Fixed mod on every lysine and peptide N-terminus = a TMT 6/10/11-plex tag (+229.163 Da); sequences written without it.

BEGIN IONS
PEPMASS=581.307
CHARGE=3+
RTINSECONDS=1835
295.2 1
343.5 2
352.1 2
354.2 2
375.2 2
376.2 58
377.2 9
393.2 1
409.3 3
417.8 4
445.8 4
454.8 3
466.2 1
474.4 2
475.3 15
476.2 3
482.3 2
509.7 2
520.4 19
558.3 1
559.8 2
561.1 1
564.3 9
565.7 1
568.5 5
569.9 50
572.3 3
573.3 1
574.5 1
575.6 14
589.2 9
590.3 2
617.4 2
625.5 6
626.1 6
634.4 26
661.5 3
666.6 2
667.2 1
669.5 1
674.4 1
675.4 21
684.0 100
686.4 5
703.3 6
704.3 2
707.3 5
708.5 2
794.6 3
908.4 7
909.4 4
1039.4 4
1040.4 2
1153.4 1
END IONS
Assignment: YWQSNMNNVK
ID confidence: 99%
Stretches of unproven order: W2-Q3, S4-N5
Interpreted peaks: b9++ at 684.0 | y1 at 376.2 | b8++ at 634.4 | y9++ at 675.4 | b6++ at 520.4 | y2 at 475.3 | precursor-H2O+++ at 575.6 | y1 iso1 at 377.2 | y3 at 589.2 | b5 at 908.4 | y4 at 703.3 | b3 at 707.3 | b5 iso1 at 909.4 | b5-H2O++ at 445.8 | y5++ at 417.8 | b6 at 1039.4 | b5++ at 454.8 | y2 iso1 at 476.2 | y3-NH3 at 572.3 | y4 iso1 at 704.3 | y4++ at 352.1 | b6 iso1 at 1040.4 | y3 iso1 at 590.3 | b3 iso1 at 708.5 | y3-NH3 iso1 at 573.3 | b7 at 1153.4

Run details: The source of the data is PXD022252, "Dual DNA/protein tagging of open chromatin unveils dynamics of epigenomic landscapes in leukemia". Source species: Homo sapiens. Experimental condition: material: nuclear lysate; extract: streptavidin enrichment of biotin-tagged chromatin proteins. Enzyme used for proteolysis: trypsin. Acquired on LTQ Orbitrap with CID. Fragment masses are of low resolution, good to about 0.5 m/z.